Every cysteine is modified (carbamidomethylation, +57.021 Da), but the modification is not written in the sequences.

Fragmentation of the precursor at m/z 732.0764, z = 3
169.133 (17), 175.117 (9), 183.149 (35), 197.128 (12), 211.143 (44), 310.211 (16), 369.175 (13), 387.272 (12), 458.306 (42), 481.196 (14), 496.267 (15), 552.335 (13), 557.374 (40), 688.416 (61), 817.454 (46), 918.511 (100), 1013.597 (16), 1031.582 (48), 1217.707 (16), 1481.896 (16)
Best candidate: ADIPIVGPVDSVLTEMVAIVR
Posterior probability: 0.90
Other possibilities: none close
Elemental formula: C98H168N24O30S | Calculated monoisotopic mass: 2193.2079 Da | Mass error: -0.2 ppm | Intensity explained: 90% | Cleavages seen: 9 of 20 | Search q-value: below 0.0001 | From protein: Acetolactate synthase (ilvI, Q9HVA0) | Position in protein: 316-336 | Order taken from the database: A1-D10, S11-V12, I19-V20
Annotated peaks: 175.117: y1 | 387.272: y3 | 458.306: y4 | 557.374: y5 | 688.416: y6 | 817.454: y7 | 918.511: y8 | 1031.582: y9 | 1217.707: y11 | 1013.597: y9-H2O | 169.133: int. PV-CO | 183.149: int. IP-CO | 197.128: int. PV | 211.143: int. IP | 310.211: int. PIV | 369.175: int. GPVD

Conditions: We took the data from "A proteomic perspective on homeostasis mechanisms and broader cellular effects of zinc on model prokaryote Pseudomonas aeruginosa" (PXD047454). Origin (species): Pseudomonas aeruginosa PAO1. Recorded for this sample: material: cells; medium: M9 minimal medium; time: 16 h (mid-log phase). The sample was digested using trypsin. Measured on Q Exactive.